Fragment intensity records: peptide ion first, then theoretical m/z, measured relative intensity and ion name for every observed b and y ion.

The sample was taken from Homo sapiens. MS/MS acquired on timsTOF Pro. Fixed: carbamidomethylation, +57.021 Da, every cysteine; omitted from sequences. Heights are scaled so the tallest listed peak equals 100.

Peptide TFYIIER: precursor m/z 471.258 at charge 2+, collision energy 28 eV
304.162 (I=30) y2
412.187 (I=33) b3
417.246 (I=75) y3
525.271 (I=100) b4
530.330 (I=53) y4
638.355 (I=86) b5
767.397 (I=24) b6

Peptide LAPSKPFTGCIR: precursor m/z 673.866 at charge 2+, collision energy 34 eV
288.203 (I=100) y2
497.308 (I=31) b5
505.255 (I=44) y4
606.303 (I=33) y5
753.371 (I=99) y6
850.424 (I=74) y7
978.519 (I=56) y8
1065.551 (I=27) y9
1162.604 (I=24) y10

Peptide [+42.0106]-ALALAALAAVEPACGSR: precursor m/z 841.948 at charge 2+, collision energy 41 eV
227.139 (I=22) b2
298.176 (I=26) b3
319.172 (I=11) y3
411.260 (I=64) b4
479.203 (I=8) y4
482.297 (I=71) b5
550.240 (I=9) y5
553.334 (I=100) b6
647.293 (I=41) y6
666.419 (I=48) b7
737.456 (I=24) b8
776.336 (I=40) y7
808.493 (I=8) b9
875.404 (I=21) y8
946.441 (I=30) y9
1017.478 (I=45) y10
1036.604 (I=11) b11
1130.562 (I=10) y11
1201.599 (I=19) y12
1272.636 (I=17) y13
1385.721 (I=3) y14

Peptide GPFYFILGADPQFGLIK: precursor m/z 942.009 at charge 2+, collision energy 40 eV
302.150 (I=100) b3
430.302 (I=59) y4
465.213 (I=47) b4
577.371 (I=23) y5
612.282 (I=52) b5
725.366 (I=39) b6
802.482 (I=69) y7
838.450 (I=34) b7
895.471 (I=48) b8
917.509 (I=11) y8
966.508 (I=10) b9
988.546 (I=48) y9
1045.568 (I=68) y10
1081.535 (I=10) b10
1158.652 (I=75) y11
1271.736 (I=48) y12
1418.804 (I=76) y13
1510.737 (I=11) b14
1581.868 (I=22) y14
1623.821 (I=24) b15